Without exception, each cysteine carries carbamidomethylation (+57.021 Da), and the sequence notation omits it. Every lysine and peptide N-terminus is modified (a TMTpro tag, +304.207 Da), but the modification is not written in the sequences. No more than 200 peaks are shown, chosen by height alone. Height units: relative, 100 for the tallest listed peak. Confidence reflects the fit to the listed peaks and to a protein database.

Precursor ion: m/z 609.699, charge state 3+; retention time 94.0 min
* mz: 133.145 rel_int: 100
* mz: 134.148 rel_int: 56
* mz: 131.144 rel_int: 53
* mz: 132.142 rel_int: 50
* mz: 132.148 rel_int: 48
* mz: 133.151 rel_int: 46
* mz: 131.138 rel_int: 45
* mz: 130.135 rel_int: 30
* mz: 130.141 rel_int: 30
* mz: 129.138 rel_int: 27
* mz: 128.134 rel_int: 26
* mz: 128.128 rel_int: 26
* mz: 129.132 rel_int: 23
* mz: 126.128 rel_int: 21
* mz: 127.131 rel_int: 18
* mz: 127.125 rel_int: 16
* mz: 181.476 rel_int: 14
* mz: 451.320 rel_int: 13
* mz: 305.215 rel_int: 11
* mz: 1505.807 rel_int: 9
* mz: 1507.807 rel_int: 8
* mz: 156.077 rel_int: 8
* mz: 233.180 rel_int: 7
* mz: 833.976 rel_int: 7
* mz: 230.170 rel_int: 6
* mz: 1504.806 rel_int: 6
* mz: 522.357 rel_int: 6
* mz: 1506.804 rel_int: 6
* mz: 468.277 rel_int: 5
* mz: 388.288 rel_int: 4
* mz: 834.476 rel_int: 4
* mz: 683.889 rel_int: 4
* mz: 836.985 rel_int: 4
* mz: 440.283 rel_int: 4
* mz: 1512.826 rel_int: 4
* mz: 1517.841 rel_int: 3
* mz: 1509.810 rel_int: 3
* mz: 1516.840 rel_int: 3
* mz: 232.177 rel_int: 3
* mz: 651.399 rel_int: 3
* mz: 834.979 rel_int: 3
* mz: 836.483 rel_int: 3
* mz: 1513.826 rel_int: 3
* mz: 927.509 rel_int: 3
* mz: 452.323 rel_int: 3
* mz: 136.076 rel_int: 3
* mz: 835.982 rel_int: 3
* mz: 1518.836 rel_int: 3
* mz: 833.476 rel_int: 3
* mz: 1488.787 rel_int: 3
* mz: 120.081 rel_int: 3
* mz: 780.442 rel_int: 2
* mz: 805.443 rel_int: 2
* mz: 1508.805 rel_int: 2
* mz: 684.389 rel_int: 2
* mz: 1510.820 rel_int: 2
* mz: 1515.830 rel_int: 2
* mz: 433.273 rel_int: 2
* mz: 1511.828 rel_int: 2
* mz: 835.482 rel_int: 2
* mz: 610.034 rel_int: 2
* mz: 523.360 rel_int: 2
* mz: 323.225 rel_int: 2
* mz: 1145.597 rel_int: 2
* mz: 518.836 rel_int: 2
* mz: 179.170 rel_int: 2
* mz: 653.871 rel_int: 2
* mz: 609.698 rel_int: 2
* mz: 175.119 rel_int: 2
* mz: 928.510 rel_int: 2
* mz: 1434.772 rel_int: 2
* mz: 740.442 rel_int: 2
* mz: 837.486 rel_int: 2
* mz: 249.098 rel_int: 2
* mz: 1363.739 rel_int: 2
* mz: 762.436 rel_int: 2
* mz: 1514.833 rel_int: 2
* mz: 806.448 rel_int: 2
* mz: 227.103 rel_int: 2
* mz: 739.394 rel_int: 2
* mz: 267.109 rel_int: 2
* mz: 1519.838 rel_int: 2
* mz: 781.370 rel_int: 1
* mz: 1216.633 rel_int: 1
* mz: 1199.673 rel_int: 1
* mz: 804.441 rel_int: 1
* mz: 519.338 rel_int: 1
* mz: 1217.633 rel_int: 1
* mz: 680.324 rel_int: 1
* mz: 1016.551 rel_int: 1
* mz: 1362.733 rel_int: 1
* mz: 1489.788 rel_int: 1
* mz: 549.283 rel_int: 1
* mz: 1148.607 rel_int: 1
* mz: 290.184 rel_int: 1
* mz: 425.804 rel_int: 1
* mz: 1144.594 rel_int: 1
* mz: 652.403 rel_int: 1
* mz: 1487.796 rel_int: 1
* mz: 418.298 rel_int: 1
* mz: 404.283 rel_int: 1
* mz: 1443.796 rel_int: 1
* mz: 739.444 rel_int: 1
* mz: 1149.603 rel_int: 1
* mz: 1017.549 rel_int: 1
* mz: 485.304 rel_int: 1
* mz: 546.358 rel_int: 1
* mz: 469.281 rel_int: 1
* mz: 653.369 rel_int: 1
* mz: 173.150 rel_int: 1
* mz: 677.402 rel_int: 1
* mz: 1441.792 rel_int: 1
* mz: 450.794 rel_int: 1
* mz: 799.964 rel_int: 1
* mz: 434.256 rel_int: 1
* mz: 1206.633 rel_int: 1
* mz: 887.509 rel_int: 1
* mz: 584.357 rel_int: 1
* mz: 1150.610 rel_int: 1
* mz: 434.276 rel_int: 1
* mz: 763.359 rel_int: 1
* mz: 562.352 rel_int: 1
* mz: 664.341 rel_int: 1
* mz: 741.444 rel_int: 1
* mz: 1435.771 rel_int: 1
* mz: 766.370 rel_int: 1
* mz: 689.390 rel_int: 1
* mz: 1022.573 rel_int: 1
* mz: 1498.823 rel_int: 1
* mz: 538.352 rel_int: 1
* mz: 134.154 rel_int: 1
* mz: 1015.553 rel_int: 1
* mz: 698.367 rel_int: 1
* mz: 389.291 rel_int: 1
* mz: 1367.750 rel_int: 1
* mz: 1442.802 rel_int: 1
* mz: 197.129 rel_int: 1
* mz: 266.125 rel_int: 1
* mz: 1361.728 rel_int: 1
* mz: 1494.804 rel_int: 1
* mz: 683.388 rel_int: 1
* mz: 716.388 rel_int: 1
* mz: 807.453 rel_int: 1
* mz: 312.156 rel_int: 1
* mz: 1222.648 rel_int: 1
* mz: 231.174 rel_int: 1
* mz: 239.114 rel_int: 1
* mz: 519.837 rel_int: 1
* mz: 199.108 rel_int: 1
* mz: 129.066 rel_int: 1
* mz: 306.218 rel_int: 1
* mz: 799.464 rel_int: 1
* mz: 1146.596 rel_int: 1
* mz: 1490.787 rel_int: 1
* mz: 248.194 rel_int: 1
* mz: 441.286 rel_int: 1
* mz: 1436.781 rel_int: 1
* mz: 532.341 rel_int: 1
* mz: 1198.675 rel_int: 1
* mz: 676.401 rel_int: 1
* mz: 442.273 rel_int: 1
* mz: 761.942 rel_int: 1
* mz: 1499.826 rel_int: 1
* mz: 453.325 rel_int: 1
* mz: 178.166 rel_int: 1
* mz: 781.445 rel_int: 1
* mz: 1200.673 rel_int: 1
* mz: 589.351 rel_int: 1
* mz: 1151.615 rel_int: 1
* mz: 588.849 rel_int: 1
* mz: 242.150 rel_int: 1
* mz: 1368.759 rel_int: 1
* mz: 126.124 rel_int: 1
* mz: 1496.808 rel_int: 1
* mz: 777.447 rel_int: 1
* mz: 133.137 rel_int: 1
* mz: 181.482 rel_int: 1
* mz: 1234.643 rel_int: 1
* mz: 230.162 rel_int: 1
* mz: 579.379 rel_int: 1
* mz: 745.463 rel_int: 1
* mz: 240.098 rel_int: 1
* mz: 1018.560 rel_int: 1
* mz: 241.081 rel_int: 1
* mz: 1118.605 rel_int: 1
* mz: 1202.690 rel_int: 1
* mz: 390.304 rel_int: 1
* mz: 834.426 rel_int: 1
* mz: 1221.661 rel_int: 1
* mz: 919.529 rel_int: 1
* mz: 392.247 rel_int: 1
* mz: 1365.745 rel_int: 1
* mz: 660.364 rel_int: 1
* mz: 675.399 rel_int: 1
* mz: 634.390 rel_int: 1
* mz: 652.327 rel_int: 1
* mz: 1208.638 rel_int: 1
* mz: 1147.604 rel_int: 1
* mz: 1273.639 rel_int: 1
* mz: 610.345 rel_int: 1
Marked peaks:
| m/z | ion |
|---|---|
| 451.320 | y1 |
| 522.357 | y2 |
| 651.399 | y3 |
| 780.442 | y4 |
| 927.509 | y5 |
| 468.277 | b1 |
| 450.794 | b2^2 |
| 588.849 | b4^2 |
| 653.369 | b5^2 |
| 762.436 | y4-18 |
| 440.283 | a1 |
| 609.698 | p^3 |
| 120.081 | imm. F |
| 136.076 | imm. Y |
| 305.215 | intact tag |
| 126.124 | reporter ion |
| 126.128 | reporter ion |
| 127.125 | reporter ion |
| 127.131 | reporter ion |
| 128.128 | reporter ion |
| 128.134 | reporter ion |
| 129.132 | reporter ion |
| 129.138 | reporter ion |
| 130.135 | reporter ion |
| 130.141 | reporter ion |
| 131.138 | reporter ion |
| 131.144 | reporter ion |
| 132.142 | reporter ion |
| 132.148 | reporter ion |
| 133.137 | reporter ion |
| 133.145 | reporter ion |
| 133.151 | reporter ion |
| 134.148 | reporter ion |
| 134.154 | reporter ion |
| 306.218 | intact tag+i |
| 441.286 | a1+i |
| 452.323 | y1+i |
| 453.325 | y1+2i |
| 469.281 | b1+i |
| 523.360 | y2+i |
| 589.351 | b4^2+i |
| 610.034 | p^3+i |
| 652.403 | y3+i |
| 781.445 | y4+i |
| 928.510 | y5+i |
Putative IDs:
1) YKFEEAK: 99%
Theoretical neutral mass: 1826.0760 Da
Intensity explained: 72%
Backbone bonds with an ion: 6 of 6
Protein's organism: Mus musculus
Observed mass: 1826.075 Da
Residues whose order the peaks leave open: none

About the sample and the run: Species in the dataset: Homo sapiens and Mus musculus. Experimental condition: run type: fraction series; material: hippocampus; tmt channels: wild type and Crbn knockout mice (4 each); fraction: 14. Digestion of the proteins employed trypsin. Instrument and fragmentation method: Orbitrap Eclipse, HCD.